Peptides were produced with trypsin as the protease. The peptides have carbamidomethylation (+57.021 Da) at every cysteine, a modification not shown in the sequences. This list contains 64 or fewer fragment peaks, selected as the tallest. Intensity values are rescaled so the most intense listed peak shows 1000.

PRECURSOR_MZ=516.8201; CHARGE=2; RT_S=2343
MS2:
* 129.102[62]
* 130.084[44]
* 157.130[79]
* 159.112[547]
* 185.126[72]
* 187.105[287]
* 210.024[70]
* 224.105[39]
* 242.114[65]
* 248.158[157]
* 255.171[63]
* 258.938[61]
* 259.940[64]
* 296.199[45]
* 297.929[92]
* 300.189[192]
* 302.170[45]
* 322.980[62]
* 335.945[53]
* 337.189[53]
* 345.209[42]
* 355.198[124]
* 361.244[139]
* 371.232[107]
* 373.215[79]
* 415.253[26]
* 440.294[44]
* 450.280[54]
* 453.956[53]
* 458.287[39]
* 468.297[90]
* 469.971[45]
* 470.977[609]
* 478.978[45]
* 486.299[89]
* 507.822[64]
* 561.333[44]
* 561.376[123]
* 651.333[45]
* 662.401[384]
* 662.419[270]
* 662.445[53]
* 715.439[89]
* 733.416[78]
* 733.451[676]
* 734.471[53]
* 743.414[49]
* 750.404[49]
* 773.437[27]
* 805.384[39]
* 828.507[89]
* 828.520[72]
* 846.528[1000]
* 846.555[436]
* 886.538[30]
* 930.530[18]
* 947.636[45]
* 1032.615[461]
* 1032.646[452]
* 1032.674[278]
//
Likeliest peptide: SVIATSIITK (almost certain)
Modified residues: none; Elemental formula: C46H85N11O15; Error: +2.9 ppm; Observed mass: 1031.626 Da; Stretches of unproven order: S1-V2, T5-I7
Fragment ions:
129.102 → y1-H2O
130.084 → y1-NH3
159.112 → a2
187.105 → b2
248.158 → y2
300.189 → b3
302.170 → int TSI
361.244 → y3
371.232 → b4
415.253 → y8-NH3(2+)
507.822 → precursor-H2O(2+)
662.401 → y6
715.439 → y7-H2O
733.451 → y7
828.520 → y8-H2O
846.528 → y8
886.538 → b9